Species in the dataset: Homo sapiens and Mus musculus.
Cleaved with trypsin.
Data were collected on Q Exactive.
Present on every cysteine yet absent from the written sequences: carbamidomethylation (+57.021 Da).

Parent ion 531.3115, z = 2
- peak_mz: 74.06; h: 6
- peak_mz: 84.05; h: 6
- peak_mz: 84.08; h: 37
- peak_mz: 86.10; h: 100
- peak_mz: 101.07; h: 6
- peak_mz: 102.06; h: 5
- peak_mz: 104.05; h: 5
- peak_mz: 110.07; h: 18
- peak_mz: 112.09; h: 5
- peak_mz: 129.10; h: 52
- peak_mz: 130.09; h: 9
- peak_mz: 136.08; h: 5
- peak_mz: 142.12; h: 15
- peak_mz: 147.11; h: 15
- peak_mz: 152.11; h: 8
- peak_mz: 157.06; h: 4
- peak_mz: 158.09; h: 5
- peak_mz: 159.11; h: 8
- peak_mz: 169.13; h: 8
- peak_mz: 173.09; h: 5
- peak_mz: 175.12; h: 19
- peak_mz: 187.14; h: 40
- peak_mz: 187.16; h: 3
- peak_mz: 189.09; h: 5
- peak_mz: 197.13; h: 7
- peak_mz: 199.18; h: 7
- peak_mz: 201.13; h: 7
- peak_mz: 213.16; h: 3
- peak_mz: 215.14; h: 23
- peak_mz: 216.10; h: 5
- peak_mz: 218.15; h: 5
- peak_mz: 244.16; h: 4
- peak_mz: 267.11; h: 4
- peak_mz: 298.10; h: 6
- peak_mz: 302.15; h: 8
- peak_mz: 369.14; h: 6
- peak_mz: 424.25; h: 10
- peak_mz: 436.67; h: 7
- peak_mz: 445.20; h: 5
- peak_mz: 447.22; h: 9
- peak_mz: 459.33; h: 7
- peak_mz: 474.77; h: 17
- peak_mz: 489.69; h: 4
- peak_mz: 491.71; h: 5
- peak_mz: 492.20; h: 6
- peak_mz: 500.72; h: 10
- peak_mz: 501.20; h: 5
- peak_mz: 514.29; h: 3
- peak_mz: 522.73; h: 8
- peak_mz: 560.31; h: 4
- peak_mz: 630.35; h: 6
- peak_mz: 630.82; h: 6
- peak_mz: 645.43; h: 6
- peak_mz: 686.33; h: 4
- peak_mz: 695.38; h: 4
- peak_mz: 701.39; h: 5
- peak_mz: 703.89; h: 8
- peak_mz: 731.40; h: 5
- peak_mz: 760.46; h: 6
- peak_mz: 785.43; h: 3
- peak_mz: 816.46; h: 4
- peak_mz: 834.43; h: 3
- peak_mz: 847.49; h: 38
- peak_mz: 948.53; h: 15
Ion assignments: {"y1 +K": 147.11, "y2 +A": 218.15, "y4 +KL": 459.33, "y6 +SV": 645.43, "y7 +D": 760.46, "y8 +S": 847.49, "y8 2+": 424.25, "y9 +T": 948.53, "y9 2+": 474.77, "b2 +LT": 215.14, "b7": 731.40, "y1-H2O": 129.10, "y1-NH3": 130.09, "y2-NH3": 201.13, "b2-H2O": 197.13, "a2": 187.14, "internal TS": 189.09, "imm T": 74.06, "imm K-NH3": 84.08, "imm L/I": 86.10}
Proposed sequence: LTSDSVKLAK
Probability correct: 99%
Formula: C46H84N12O16
Calculated mass: 1060.6128 Da
Neutral mass: 1060.608 Da
Residues the ladder does not order: S5-V6